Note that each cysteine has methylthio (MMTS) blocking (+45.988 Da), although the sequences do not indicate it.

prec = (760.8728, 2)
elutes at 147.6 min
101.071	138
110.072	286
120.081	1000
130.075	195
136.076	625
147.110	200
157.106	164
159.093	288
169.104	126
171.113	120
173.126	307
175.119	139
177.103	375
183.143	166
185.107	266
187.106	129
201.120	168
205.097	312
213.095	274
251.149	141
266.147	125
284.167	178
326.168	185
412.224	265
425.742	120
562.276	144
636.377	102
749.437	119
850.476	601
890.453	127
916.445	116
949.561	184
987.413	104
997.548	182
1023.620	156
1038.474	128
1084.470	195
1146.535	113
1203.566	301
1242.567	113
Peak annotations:
F immonium 120.081
y8 850.476
a2 177.103
b2 205.097
y11 1203.566
H immonium 110.072
y4 412.224
y1 147.110
int(PDI) 326.168
y9 997.548
y2 284.167
int(LG) 171.113
y8++ 425.742
y10 1146.535
What it could be:
- GFLGCFPDIIGAHK, 99%
Modifications: only the fixed ones
Molecular formula: C70H105N17O17S2
Calculated mass: 1519.7316 Da
Precursor mass error: -0.3 ppm
Matched intensity: 47%
Bond coverage: 8 of 13
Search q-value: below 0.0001
Source protein: Sorting nexin (SNX9, A0A8V0XPM1)
Organism: Gallus gallus
Measured neutral mass: 1519.731 Da
Residues the ladder does not order: G1-F2, P7-I10, G11-A12

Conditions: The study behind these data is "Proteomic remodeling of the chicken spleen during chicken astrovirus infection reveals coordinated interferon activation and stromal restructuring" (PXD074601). Material from Gallus gallus was analysed. Conditions of this sample: strain: specific-pathogen-free White Leghorn; material: spleen; time: 4 days post-infection. Protease for the digest: trypsin. Run on Q Exactive.